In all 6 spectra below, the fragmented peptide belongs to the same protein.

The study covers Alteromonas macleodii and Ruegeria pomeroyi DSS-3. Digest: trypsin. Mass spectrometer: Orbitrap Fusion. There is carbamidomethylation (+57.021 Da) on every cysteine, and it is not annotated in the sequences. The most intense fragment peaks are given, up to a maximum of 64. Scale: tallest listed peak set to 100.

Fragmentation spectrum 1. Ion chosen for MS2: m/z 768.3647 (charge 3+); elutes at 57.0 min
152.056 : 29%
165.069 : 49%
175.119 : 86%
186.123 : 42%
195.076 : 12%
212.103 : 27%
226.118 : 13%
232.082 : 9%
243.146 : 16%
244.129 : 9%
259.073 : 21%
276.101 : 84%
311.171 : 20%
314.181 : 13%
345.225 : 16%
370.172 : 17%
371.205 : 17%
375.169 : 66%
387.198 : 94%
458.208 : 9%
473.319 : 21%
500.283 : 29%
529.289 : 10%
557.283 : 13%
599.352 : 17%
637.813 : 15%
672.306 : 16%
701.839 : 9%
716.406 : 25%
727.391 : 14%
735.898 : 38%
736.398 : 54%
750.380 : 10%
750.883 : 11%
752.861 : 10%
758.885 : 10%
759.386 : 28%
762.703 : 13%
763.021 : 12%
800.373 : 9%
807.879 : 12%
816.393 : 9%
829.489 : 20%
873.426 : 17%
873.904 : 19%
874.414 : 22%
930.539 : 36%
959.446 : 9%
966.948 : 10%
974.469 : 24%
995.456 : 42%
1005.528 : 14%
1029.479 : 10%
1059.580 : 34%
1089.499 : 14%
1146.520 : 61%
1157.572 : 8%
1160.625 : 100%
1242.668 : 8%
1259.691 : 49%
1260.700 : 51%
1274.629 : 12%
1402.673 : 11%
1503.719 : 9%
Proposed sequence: AGGKGWDQTGAKGDTNCVIPDR, high
Assigned peaks:
152.056 : 29% <unknown>
165.069 : 49% <unknown>
175.119 : 86% <y1>
186.123 : 42% <unknown>
195.076 : 12% <unknown>
212.103 : 27% <unknown>
226.118 : 13% <unknown>
232.082 : 9% <unknown>
243.146 : 16% <GGK internal>
244.129 : 9% <unknown>
259.073 : 21% <unknown>
276.101 : 84% <unknown>
311.171 : 20% <unknown>
314.181 : 13% <b4>
345.225 : 16% <unknown>
370.172 : 17% <y3-NH3>
371.205 : 17% <b5>
375.169 : 66% <unknown>
387.198 : 94% <y3>
458.208 : 9% <unknown>
473.319 : 21% <unknown>
500.283 : 29% <y4>
529.289 : 10% <a6>
557.283 : 13% <b6>
599.352 : 17% <y5>
637.813 : 15% <y11^2>
672.306 : 16% <b7>
701.839 : 9% <y13^2>
716.406 : 25% <unknown>
727.391 : 14% <unknown>
735.898 : 38% <unknown>
736.398 : 54% <unknown>
750.380 : 10% <unknown>
750.883 : 11% <unknown>
752.861 : 10% <unknown>
758.885 : 10% <unknown>
759.386 : 28% <y6>
762.703 : 13% <unknown>
763.021 : 12% <unknown>
800.373 : 9% <b8>
807.879 : 12% <y15-NH3^2>
816.393 : 9% <y15^2>
829.489 : 20% <unknown>
873.426 : 17% <y7>
873.904 : 19% <y16^2>
874.414 : 22% <unknown>
930.539 : 36% <unknown>
959.446 : 9% <unknown>
966.948 : 10% <y17^2>
974.469 : 24% <y8>
995.456 : 42% <y18^2>
1005.528 : 14% <unknown>
1029.479 : 10% <b11>
1059.580 : 34% <unknown>
1089.499 : 14% <y9>
1146.520 : 61% <y10>
1157.572 : 8% <b12>
1160.625 : 100% <unknown>
1242.668 : 8% <unknown>
1259.691 : 49% <unknown>
1260.700 : 51% <unknown>
1274.629 : 12% <y11>
1402.673 : 11% <y13>
1503.719 : 9% <y14>
Apparently also in the isolation window: M[Oxidation]QVTETLNEGLKR (2+, m/z 767.90): b2 276.10, b3 375.17, y4 473.32, y6 716.41, y7 829.49, y8 930.54, y9 1059.58, y10 1160.63, y11 1259.69

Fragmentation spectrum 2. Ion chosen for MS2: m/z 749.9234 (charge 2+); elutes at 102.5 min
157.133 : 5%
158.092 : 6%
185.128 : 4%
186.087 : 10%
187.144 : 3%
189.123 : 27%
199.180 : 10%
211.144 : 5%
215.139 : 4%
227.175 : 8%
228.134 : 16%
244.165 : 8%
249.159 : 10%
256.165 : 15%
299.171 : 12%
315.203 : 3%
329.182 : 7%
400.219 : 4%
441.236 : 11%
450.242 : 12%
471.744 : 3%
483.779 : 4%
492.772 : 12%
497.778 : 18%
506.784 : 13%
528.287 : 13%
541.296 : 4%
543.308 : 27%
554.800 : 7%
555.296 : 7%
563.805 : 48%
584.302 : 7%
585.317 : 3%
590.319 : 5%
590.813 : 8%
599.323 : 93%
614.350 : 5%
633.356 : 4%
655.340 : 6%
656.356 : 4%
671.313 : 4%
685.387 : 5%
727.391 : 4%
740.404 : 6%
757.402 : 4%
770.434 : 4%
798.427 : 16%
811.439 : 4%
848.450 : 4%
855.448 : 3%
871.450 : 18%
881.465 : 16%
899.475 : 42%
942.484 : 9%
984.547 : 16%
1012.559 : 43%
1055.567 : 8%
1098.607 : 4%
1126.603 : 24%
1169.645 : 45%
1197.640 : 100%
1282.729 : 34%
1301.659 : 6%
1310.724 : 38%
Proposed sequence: AAIMRPSATLNAIIG, high
Assigned peaks:
157.133 : 5% <AI-CO internal>
158.092 : 6% <NA-CO internal>
185.128 : 4% <AI internal>
186.087 : 10% <NA internal>
187.144 : 3% <TL-CO internal>
189.123 : 27% <y2>
199.180 : 10% <II-CO internal>
211.144 : 5% <unknown>
215.139 : 4% <TL internal>
227.175 : 8% <II internal>
228.134 : 16% <LN internal>
244.165 : 8% <unknown>
249.159 : 10% <unknown>
256.165 : 15% <b3>
299.171 : 12% <LNA internal>
315.203 : 3% <unknown>
329.182 : 7% <TLN internal>
400.219 : 4% <ATLN internal>
441.236 : 11% <b9-H2O^2>
450.242 : 12% <b9^2>
471.744 : 3% <unknown>
483.779 : 4% <unknown>
492.772 : 12% <unknown>
497.778 : 18% <b10-H2O^2>
506.784 : 13% <b10^2>
528.287 : 13% <unknown>
541.296 : 4% <unknown>
543.308 : 27% <b5>
554.800 : 7% <b11-H2O^2>
555.296 : 7% <b11-NH3^2>
563.805 : 48% <b11^2>
584.302 : 7% <PSATLN internal>
585.317 : 3% <unknown>
590.319 : 5% <b12-H2O^2>
590.813 : 8% <b12-NH3^2>
599.323 : 93% <b12^2>
614.350 : 5% <unknown>
633.356 : 4% <unknown>
655.340 : 6% <unknown>
656.356 : 4% <unknown>
671.313 : 4% <unknown>
685.387 : 5% <unknown>
727.391 : 4% <b7>
740.404 : 6% <unknown>
757.402 : 4% <unknown>
770.434 : 4% <a8>
798.427 : 16% <b8>
811.439 : 4% <unknown>
848.450 : 4% <unknown>
855.448 : 3% <unknown>
871.450 : 18% <unknown>
881.465 : 16% <b9-H2O>
899.475 : 42% <b9>
942.484 : 9% <unknown>
984.547 : 16% <unknown>
1012.559 : 43% <b10>
1055.567 : 8% <unknown>
1098.607 : 4% <a11>
1126.603 : 24% <b11>
1169.645 : 45% <a12>
1197.640 : 100% <b12>
1282.729 : 34% <a13>
1301.659 : 6% <unknown>
1310.724 : 38% <b13>
Apparently also in the isolation window: LYTEGFHVPAGEVYAAVEAPK (3+, m/z 750.05): y2 244.17, y3 315.20, y6 614.35, y7 685.39, y8 848.45

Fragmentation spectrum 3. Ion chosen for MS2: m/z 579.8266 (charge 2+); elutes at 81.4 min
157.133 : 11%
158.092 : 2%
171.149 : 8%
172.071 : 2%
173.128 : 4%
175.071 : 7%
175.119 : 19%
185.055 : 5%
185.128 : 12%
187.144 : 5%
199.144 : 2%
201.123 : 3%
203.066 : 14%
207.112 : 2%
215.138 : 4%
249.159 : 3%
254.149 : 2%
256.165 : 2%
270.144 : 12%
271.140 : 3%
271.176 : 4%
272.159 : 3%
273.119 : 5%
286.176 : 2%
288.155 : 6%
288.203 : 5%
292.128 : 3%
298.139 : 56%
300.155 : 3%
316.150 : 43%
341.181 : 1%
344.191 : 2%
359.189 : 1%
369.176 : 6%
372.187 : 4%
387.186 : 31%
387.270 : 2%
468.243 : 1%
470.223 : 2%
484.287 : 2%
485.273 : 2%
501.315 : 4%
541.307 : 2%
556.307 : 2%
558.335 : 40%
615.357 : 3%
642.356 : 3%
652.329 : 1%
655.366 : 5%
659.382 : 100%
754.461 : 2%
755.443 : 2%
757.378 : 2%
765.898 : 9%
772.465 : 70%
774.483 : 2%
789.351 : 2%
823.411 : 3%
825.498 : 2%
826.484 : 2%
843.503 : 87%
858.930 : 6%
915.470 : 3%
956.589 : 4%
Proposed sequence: DSIAITGNVLR, high
Assigned peaks:
157.133 : 11% <IA-CO internal>
158.092 : 2% <y1-NH3>
171.149 : 8% <unknown>
172.071 : 2% <GN internal>
173.128 : 4% <SI-CO internal>
175.071 : 7% <a2>
175.119 : 19% <y1>
185.055 : 5% <b2-H2O>
185.128 : 12% <IA internal>
187.144 : 5% <IT-CO internal>
199.144 : 2% <unknown>
201.123 : 3% <SI internal>
203.066 : 14% <b2>
207.112 : 2% <unknown>
215.138 : 4% <IT internal>
249.159 : 3% <unknown>
254.149 : 2% <SIA-H2O internal>
256.165 : 2% <unknown>
270.144 : 12% <unknown>
271.140 : 3% <GNV internal>
271.176 : 4% <y2-NH3>
272.159 : 3% <SIA internal>
273.119 : 5% <TGN internal>
286.176 : 2% <AIT internal>
288.155 : 6% <a3>
288.203 : 5% <y2>
292.128 : 3% <unknown>
298.139 : 56% <b3-H2O>
300.155 : 3% <unknown>
316.150 : 43% <b3>
341.181 : 1% <unknown>
344.191 : 2% <unknown>
359.189 : 1% <a4>
369.176 : 6% <b4-H2O>
372.187 : 4% <TGNV internal>
387.186 : 31% <b4>
387.270 : 2% <y3>
468.243 : 1% <unknown>
470.223 : 2% <unknown>
484.287 : 2% <y4-NH3>
485.273 : 2% <unknown>
501.315 : 4% <y4>
541.307 : 2% <y5-NH3>
556.307 : 2% <unknown>
558.335 : 40% <y5>
615.357 : 3% <unknown>
642.356 : 3% <y6-NH3>
652.329 : 1% <unknown>
655.366 : 5% <unknown>
659.382 : 100% <y6>
754.461 : 2% <y7-H2O>
755.443 : 2% <y7-NH3>
757.378 : 2% <unknown>
765.898 : 9% <unknown>
772.465 : 70% <y7>
774.483 : 2% <unknown>
789.351 : 2% <unknown>
823.411 : 3% <unknown>
825.498 : 2% <y8-H2O>
826.484 : 2% <y8-NH3>
843.503 : 87% <y8>
858.930 : 6% <unknown>
915.470 : 3% <unknown>
956.589 : 4% <y9>

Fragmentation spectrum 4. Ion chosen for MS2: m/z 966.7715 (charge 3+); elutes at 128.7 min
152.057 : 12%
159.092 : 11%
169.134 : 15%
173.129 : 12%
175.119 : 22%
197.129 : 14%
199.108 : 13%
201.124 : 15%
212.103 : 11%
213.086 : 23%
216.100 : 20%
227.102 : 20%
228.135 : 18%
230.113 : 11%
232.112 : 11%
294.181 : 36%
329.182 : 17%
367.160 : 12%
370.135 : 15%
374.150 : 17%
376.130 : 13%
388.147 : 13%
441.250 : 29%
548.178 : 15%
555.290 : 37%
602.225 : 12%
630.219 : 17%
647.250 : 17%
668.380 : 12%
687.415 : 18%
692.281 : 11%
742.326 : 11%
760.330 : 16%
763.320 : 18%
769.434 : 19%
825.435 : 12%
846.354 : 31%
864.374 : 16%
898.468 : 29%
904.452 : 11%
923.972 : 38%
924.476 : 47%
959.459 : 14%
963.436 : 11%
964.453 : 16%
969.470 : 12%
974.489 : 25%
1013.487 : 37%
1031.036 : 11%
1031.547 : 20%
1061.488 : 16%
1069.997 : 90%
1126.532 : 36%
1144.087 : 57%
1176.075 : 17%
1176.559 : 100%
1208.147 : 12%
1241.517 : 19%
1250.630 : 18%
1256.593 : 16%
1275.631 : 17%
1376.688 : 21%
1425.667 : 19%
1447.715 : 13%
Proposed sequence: GDTNCVIPDRCYATVYDETINFFK, high
Assigned peaks:
152.057 : 12% <unknown>
159.092 : 11% <unknown>
169.134 : 15% <unknown>
173.129 : 12% <TV-CO internal>
175.119 : 22% <unknown>
197.129 : 14% <unknown>
199.108 : 13% <unknown>
201.124 : 15% <TV internal>
212.103 : 11% <unknown>
213.086 : 23% <PD internal>
216.100 : 20% <TN internal>
227.102 : 20% <unknown>
228.135 : 18% <IN internal>
230.113 : 11% <unknown>
232.112 : 11% <unknown>
294.181 : 36% <y2>
329.182 : 17% <TIN internal>
367.160 : 12% <unknown>
370.135 : 15% <b4-H2O>
374.150 : 17% <NCV internal>
376.130 : 13% <TNC internal>
388.147 : 13% <b4>
441.250 : 29% <y3>
548.178 : 15% <b5>
555.290 : 37% <y4>
602.225 : 12% <unknown>
630.219 : 17% <b6-NH3>
647.250 : 17% <b6>
668.380 : 12% <y5>
687.415 : 18% <unknown>
692.281 : 11% <PDRCY internal>
742.326 : 11% <b7-H2O>
760.330 : 16% <b7>
763.320 : 18% <PDRCYA internal>
769.434 : 19% <y6>
825.435 : 12% <unknown>
846.354 : 31% <unknown>
864.374 : 16% <unknown>
898.468 : 29% <y7>
904.452 : 11% <unknown>
923.972 : 38% <unknown>
924.476 : 47% <unknown>
959.459 : 14% <unknown>
963.436 : 11% <unknown>
964.453 : 16% <unknown>
969.470 : 12% <unknown>
974.489 : 25% <unknown>
1013.487 : 37% <y8>
1031.036 : 11% <unknown>
1031.547 : 20% <unknown>
1061.488 : 16% <y17-NH3^2>
1069.997 : 90% <y17^2>
1126.532 : 36% <y18^2>
1144.087 : 57% <unknown>
1176.075 : 17% <y19^2>
1176.559 : 100% <y9>
1208.147 : 12% <unknown>
1241.517 : 19% <unknown>
1250.630 : 18% <unknown>
1256.593 : 16% <unknown>
1275.631 : 17% <y10>
1376.688 : 21% <y11>
1425.667 : 19% <unknown>
1447.715 : 13% <y12>

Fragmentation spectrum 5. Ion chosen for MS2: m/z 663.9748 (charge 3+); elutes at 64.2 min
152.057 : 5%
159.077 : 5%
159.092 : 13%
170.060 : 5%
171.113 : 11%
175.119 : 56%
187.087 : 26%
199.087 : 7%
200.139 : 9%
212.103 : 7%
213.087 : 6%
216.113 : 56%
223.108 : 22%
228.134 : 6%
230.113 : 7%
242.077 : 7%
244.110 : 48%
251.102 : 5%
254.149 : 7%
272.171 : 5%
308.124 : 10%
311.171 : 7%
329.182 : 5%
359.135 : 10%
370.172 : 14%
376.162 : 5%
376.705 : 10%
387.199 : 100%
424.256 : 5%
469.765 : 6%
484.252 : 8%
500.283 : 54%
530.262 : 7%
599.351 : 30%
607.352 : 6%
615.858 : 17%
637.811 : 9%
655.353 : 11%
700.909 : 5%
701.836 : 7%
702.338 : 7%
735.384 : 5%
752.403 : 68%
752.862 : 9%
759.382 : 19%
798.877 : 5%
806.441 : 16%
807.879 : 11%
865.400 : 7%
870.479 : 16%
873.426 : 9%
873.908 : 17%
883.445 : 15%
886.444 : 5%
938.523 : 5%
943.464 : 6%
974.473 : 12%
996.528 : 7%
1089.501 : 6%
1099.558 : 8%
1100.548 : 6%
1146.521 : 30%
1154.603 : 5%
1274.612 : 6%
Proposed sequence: GWDQTGAKGDTNCVIPDR, high
Assigned peaks:
152.057 : 5% <unknown>
159.077 : 5% <TG internal>
159.092 : 13% <imm(W)>
170.060 : 5% <unknown>
171.113 : 11% <unknown>
175.119 : 56% <y1>
187.087 : 26% <unknown>
199.087 : 7% <unknown>
200.139 : 9% <AK internal>
212.103 : 7% <QT-H2O internal>
213.087 : 6% <PD internal>
216.113 : 56% <a2>
223.108 : 22% <unknown>
228.134 : 6% <unknown>
230.113 : 7% <QT internal>
242.077 : 7% <unknown>
244.110 : 48% <b2>
251.102 : 5% <unknown>
254.149 : 7% <unknown>
272.171 : 5% <unknown>
308.124 : 10% <unknown>
311.171 : 7% <unknown>
329.182 : 5% <unknown>
359.135 : 10% <b3>
370.172 : 14% <y3-NH3>
376.162 : 5% <unknown>
376.705 : 10% <unknown>
387.199 : 100% <y3>
424.256 : 5% <unknown>
469.765 : 6% <unknown>
484.252 : 8% <unknown>
500.283 : 54% <y4>
530.262 : 7% <unknown>
599.351 : 30% <y5>
607.352 : 6% <unknown>
615.858 : 17% <unknown>
637.811 : 9% <y11^2>
655.353 : 11% <unknown>
700.909 : 5% <unknown>
701.836 : 7% <y13^2>
702.338 : 7% <y13^2+i>
735.384 : 5% <unknown>
752.403 : 68% <unknown>
752.862 : 9% <unknown>
759.382 : 19% <y6>
798.877 : 5% <unknown>
806.441 : 16% <unknown>
807.879 : 11% <y15-NH3^2>
865.400 : 7% <y16-NH3^2>
870.479 : 16% <unknown>
873.426 : 9% <y7>
873.908 : 17% <y16^2>
883.445 : 15% <unknown>
886.444 : 5% <unknown>
938.523 : 5% <unknown>
943.464 : 6% <unknown>
974.473 : 12% <y8>
996.528 : 7% <unknown>
1089.501 : 6% <y9>
1099.558 : 8% <unknown>
1100.548 : 6% <unknown>
1146.521 : 30% <y10>
1154.603 : 5% <unknown>
1274.612 : 6% <y11>

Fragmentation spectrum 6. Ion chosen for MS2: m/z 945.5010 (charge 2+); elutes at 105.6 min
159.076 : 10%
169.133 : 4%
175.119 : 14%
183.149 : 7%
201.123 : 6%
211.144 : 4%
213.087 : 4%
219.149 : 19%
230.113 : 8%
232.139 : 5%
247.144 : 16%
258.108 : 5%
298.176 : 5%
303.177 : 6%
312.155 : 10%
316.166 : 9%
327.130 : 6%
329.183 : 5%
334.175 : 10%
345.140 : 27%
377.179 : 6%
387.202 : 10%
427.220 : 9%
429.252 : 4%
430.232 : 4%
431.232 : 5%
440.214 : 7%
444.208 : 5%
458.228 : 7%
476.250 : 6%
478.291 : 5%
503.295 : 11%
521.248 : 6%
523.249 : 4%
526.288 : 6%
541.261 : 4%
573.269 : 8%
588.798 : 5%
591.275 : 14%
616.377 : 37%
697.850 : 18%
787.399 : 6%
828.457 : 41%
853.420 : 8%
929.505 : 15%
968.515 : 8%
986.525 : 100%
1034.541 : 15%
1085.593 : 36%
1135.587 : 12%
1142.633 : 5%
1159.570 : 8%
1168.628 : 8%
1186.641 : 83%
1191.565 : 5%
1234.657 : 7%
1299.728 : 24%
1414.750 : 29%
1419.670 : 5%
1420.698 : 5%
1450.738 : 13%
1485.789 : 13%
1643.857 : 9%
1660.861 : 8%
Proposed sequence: FVSAADITVGTPDISLAGR, high
Assigned peaks:
159.076 : 10% <SA internal>
169.133 : 4% <unknown>
175.119 : 14% <y1>
183.149 : 7% <unknown>
201.123 : 6% <TV internal>
211.144 : 4% <unknown>
213.087 : 4% <PD internal>
219.149 : 19% <a2>
230.113 : 8% <SAA internal>
232.139 : 5% <y2>
247.144 : 16% <b2>
258.108 : 5% <AAD internal>
298.176 : 5% <unknown>
303.177 : 6% <y3>
312.155 : 10% <unknown>
316.166 : 9% <b3-H2O>
327.130 : 6% <unknown>
329.183 : 5% <VSAA internal>
334.175 : 10% <b3>
345.140 : 27% <SAAD internal>
377.179 : 6% <unknown>
387.202 : 10% <b4-H2O>
427.220 : 9% <TPDI internal>
429.252 : 4% <unknown>
430.232 : 4% <unknown>
431.232 : 5% <unknown>
440.214 : 7% <unknown>
444.208 : 5% <unknown>
458.228 : 7% <unknown>
476.250 : 6% <b5>
478.291 : 5% <unknown>
503.295 : 11% <y5>
521.248 : 6% <unknown>
523.249 : 4% <unknown>
526.288 : 6% <PDISL internal>
541.261 : 4% <unknown>
573.269 : 8% <b6-H2O>
588.798 : 5% <unknown>
591.275 : 14% <b6>
616.377 : 37% <y6>
697.850 : 18% <unknown>
787.399 : 6% <b8-H2O>
828.457 : 41% <y8>
853.420 : 8% <unknown>
929.505 : 15% <y9>
968.515 : 8% <y10-H2O>
986.525 : 100% <y10>
1034.541 : 15% <unknown>
1085.593 : 36% <y11>
1135.587 : 12% <unknown>
1142.633 : 5% <unknown>
1159.570 : 8% <unknown>
1168.628 : 8% <y12-H2O>
1186.641 : 83% <y12>
1191.565 : 5% <unknown>
1234.657 : 7% <unknown>
1299.728 : 24% <y13>
1414.750 : 29% <y14>
1419.670 : 5% <unknown>
1420.698 : 5% <unknown>
1450.738 : 13% <unknown>
1485.789 : 13% <y15>
1643.857 : 9% <y17>
1660.861 : 8% <unknown>

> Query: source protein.
Isocitrate dehydrogenase [NADP] (icd, Q5LKR6, Ruegeria pomeroyi).

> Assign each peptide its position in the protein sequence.
FVSAADITVGTPDISLAGR (32-50), AGGKGWDQTGAKGDTNCVIPDR (359-380), GWDQTGAKGDTNCVIPDR (363-380), GDTNCVIPDRCYATVYDETINFFK (371-394), DSIAITGNVLR (536-546), AAIMRPSATLNAIIG (723-737).

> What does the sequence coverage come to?
In residues: 81 of 737, or 11%.